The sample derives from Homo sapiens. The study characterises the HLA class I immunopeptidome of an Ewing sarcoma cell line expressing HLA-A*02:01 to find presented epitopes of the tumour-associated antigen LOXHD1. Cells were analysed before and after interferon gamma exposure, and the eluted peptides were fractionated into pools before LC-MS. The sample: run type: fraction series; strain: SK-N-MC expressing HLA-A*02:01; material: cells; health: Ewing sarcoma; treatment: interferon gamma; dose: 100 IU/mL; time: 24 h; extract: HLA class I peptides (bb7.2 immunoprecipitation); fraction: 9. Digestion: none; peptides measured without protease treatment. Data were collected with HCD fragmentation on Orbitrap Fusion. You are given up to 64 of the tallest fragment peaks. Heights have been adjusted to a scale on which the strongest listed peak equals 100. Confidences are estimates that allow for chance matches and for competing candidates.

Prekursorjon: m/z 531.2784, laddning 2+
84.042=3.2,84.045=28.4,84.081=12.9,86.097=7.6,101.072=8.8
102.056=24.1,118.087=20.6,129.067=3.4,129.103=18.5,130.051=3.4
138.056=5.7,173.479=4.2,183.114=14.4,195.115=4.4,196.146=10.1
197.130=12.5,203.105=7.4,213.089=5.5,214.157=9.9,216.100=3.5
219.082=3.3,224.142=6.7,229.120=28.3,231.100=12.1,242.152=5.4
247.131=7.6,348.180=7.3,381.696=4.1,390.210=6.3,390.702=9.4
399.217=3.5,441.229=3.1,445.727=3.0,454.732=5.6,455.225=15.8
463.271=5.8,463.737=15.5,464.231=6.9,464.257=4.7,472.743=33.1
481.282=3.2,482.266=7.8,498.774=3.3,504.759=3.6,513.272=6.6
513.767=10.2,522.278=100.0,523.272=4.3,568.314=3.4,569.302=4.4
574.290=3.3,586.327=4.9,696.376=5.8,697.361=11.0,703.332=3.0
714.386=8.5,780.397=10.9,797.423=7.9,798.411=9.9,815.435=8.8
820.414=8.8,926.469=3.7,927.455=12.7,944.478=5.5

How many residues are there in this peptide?
9 residues.

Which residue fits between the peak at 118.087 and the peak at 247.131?
The difference is 129.044, which corresponds to glutamate (E), residue mass 129.043.

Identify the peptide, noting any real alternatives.
QLKESQTEV
Conf.: 99%

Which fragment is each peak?
m/z 522.278: parent-H2O²⁺
m/z 472.743: b(8)²⁺
m/z 84.045: E-H2O immonium
m/z 229.120: y(2)-H2O
m/z 102.056: E immonium
m/z 118.087: y(1)
m/z 463.737: b(8)-H2O²⁺
m/z 84.081: K-NH3 immonium
m/z 927.455: b(8)-NH3
m/z 231.100: TE internal
m/z 697.361: b(6)-NH3
m/z 214.157: a(2)
m/z 798.411: b(7)-NH3
m/z 101.072: a(1)
m/z 815.435: b(7)
m/z 820.414: y(7)
m/z 714.386: b(6)
m/z 797.423: b(7)-H2O
m/z 482.266: b(4)-NH3
m/z 247.131: y(2)
m/z 86.097: L/I immonium
m/z 203.105: TE-CO internal
m/z 348.180: y(3)
m/z 464.231: b(8)-NH3²⁺
m/z 224.142: b(2)-H2O
m/z 696.376: b(6)-H2O
m/z 944.478: b(8)
m/z 213.089: TE-H2O internal
m/z 242.152: b(2)
m/z 586.327: b(5)
m/z 569.302: b(5)-NH3
m/z 926.469: b(8)-H2O
m/z 216.100: SQ internal
m/z 399.217: b(7)-H2O²⁺
m/z 568.314: b(5)-H2O
m/z 481.282: b(4)-H2O

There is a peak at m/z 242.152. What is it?
The ion b(2) accounts for m/z 242.152: the first 2 residues (QL), charge 1+.

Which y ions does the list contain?
y1, y2, y3 and y7.

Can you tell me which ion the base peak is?
Peak at m/z 522.278, assigned parent-H2O²⁺: the whole peptide after loss of water.

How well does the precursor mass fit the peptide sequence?
The theoretical m/z is 531.2773, which gives an error of +2.1 ppm.